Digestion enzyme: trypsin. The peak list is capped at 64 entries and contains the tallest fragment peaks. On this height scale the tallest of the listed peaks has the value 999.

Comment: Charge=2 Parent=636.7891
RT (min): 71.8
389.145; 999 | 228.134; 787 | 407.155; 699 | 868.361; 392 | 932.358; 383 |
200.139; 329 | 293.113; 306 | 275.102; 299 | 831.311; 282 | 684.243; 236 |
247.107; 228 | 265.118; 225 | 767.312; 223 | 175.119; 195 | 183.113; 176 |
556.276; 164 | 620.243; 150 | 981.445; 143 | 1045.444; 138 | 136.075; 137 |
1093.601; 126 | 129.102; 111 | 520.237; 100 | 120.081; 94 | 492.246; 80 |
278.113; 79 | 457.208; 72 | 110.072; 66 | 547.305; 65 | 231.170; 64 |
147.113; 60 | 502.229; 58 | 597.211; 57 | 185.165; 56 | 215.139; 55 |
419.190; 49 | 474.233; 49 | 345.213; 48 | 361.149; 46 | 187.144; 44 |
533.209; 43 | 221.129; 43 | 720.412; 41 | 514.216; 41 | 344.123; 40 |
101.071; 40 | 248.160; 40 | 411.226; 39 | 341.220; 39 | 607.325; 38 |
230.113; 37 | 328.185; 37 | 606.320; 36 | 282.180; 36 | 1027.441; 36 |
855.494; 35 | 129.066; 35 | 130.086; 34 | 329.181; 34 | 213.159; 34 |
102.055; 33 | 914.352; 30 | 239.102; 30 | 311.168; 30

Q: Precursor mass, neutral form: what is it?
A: The m/z less the proton mass (1.00728), all multiplied by 2, is 1271.564 Da.

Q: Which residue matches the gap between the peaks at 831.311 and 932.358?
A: The spacing of 101.047 matches threonine (T), whose residue mass is 101.048.

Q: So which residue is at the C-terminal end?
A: R (arginine).

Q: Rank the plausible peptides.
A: {"GAVLTFSC[+57.0215]M[+15.9949]DR": 0.99}

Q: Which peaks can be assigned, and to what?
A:
* 101.071 = a2
* 120.081 = imm F
* 129.066 = b2
* 175.119 = y1
* 200.139 = a3
* 228.134 = b3
* 341.220 = b4
* 407.155 = y6-18^2+
* 514.216 = y8-18^2+
* 597.211 = y4
* 620.243 = y5-64
* 684.243 = y5
* 767.312 = y6-64
* 831.311 = y6
* 868.361 = y7-64
* 914.352 = y7-18
* 932.358 = y7
* 981.445 = y8-64
* 1027.441 = y8-18
* 1045.444 = y8